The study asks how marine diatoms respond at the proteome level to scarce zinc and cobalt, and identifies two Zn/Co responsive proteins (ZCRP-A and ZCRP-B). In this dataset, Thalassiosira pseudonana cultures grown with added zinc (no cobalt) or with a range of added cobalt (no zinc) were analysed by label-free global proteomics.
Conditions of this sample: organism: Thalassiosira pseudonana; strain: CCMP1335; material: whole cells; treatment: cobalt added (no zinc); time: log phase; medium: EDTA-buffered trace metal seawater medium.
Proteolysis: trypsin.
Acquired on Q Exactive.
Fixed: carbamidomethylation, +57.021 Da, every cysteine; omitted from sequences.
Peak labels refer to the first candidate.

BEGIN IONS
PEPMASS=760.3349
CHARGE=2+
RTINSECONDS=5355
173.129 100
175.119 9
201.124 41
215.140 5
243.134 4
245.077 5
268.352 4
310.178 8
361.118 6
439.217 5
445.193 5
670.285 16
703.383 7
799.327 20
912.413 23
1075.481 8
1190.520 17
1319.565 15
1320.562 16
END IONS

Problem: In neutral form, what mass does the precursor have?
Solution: (m/z − 1.00728) × 2 = 1518.655 Da.

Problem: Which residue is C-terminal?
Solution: It is lysine (K).

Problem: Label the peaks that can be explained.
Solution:
310.18 → y2 +YK
439.22 → y3 +E
670.29 → y5 +CA
799.33 → y6 +E
912.41 → y7 +L
1075.48 → y8 +Y
1190.52 → y9 +D
1319.57 → y10 +E
201.12 → b2 +SL
445.19 → b4 +ED
173.13 → a2
215.14 → internal LE-CO
243.13 → internal LE
245.08 → internal ED
361.12 → internal ECA
1320.56 → y10 iso1

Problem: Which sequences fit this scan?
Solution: SLEDYLECAEYK
Match confidence: almost certain, 99%
Competing matches: none close